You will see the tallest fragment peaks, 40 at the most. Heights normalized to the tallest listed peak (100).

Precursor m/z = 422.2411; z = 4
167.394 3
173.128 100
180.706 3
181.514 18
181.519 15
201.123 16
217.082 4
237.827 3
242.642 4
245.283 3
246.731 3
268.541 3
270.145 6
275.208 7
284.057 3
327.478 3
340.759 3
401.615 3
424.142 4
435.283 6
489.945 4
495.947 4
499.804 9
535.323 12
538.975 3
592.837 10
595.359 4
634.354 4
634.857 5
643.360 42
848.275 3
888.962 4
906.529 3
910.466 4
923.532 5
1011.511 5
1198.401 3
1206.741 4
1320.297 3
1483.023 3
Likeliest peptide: TVSITDAEERVPLKK (near certain)
Chemical formula: C73H128N20O25
Share of listed intensity explained: 66%
Cleavages seen: 7 of 14
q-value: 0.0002
Organism: Chlamydomonas reinhardtii
Observed mass: 1684.935 Da
Residues whose order the peaks leave open: T1-V2, S3-I4, E9-L13
Annotation: a2 = 173.128, y11 2+ = 643.360, b2 = 201.123, y9 2+ = 535.323, y10 2+ = 592.837, y8 2+ = 499.804, y2 = 275.208, b3-H2O = 270.145, y7 2+ = 435.283, y11-H2O 2+ M+1 = 634.857, y13 3+ = 495.947, y11-H2O 2+ = 634.354, int(TD) = 217.082

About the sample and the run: Taxonomy: Chlamydomonas reinhardtii. The study determines the structure of retrograde intraflagellar transport trains in Chlamydomonas cilia using cryo-electron tomography and in situ cross-linking mass spectrometry. Cilia from a temperature-sensitive dynein-2 mutant, shifted to the restrictive temperature to enrich retrograde trains, were cross-linked with DSSO during deciliation. Size-exclusion fractions of the digest were analysed by LC-MS in two independent preparations. Sample details: strain: CC-4422 (dhc1b-3, mt+); genotype: dhc1b-3 temperature-sensitive dynein-2 heavy chain mutant; material: cilia; treatment: 34 °C for 10 hours, in situ DSSO cross-linking; medium: Tris-acetate-phosphate (TAP); extract: DSSO cross-linked peptides, size exclusion chromatography fraction; fraction: SEC C4. Peptides were generated by digestion with trypsin. Tandem mass spectra were obtained on Orbitrap Eclipse.